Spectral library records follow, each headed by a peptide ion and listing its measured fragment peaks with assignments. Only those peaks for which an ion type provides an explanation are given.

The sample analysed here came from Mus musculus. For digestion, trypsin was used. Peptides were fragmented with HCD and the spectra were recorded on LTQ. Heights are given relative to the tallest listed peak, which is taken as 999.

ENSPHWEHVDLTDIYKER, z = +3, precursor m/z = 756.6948
175.1188 335 y1
226.0819 349 b2-H2O
235.1187 243 int. PH
244.0926 230 b2
313.1137 172 b3-H2O
432.2561 227 y3
453.1869 139 int. HWE
462.7429 120 y7++
500.2065 363 b8-H2O++
509.2124 186 b8++
547.2250 178 b5-H2O
550.2421 104 int. PHWE
595.3193 513 y4
607.2539 554 b10-H2O++
616.2578 270 b10++
646.6557 106 y15+++
694.8611 175 y11++
708.4028 634 y5
750.6904 259 p-H2O+++
771.8330 144 b13-H2O++
772.3333 172 b13-H2O++ iso1
823.4303 584 y6
852.4238 218 y13++
862.3466 226 b7-H2O
880.3576 110 b7
920.9507 154 y14++
924.4772 823 y7
969.4792 285 y15++
999.4054 232 b8-H2O
1017.4175 115 b8
1037.5618 494 y8
1152.5883 999 y9
1251.6571 273 y10
1388.7189 114 y11
Confidence: 0.99